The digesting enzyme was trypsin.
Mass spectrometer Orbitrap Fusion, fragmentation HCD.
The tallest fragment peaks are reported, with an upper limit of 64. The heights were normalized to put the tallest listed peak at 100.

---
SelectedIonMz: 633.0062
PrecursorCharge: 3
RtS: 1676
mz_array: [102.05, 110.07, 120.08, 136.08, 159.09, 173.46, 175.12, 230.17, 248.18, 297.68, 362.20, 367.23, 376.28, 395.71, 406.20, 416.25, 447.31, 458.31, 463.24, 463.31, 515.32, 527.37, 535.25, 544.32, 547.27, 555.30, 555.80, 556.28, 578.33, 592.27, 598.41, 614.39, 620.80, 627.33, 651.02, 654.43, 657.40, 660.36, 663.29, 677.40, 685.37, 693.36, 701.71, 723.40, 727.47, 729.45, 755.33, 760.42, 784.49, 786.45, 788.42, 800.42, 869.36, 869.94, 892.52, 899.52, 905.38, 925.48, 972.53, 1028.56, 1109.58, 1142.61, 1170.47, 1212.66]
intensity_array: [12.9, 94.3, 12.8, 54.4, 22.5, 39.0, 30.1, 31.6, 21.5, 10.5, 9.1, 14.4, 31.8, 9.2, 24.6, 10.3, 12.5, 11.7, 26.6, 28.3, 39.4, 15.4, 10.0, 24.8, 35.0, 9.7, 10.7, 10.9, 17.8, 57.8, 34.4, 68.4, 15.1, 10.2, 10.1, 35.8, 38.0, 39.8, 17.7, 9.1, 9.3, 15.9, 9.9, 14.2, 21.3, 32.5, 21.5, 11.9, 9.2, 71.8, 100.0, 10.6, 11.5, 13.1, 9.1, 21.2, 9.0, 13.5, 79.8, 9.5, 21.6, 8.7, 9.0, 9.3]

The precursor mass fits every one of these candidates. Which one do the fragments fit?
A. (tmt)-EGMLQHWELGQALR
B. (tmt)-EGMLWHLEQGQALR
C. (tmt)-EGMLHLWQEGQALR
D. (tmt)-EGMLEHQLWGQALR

A, sequence (tmt)-EGMLQHWELGQALR. Per candidate, the matched b and y ions number 14 for A, 4 for B, 4 for C and 4 for D.

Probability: 0.99
Fragment assignments:
  788.42 b_5
  110.07 Imm-H
  972.53 y_8
  786.45 y_7
  660.36 b_4
  657.40 y_6
  547.27 b_3
  230.17 whole tag
  175.12 y_1
  463.24 b_6(2+)
  544.32 y_5
  159.09 Imm-W
  1109.58 y_9
  620.80 b_8(2+)
  925.48 b_6
  102.05 Imm-E
  760.42 a_5
  556.28 b_7(2+)
  555.80 y_9(2+) M+1
  627.33 parent-NH3(3+)
  555.30 y_9(2+)
Likely co-fragmented peptide: (tmt)-WVVIGDENYGEGSSR [z=3] - y_4 406.20, b_2 515.32, y_5 535.25, y_6 592.27, b_3 614.39, b_4 727.47, b_5 784.49, b_6 899.52, b_7 1028.56, b_8 1142.61, y_11 1170.47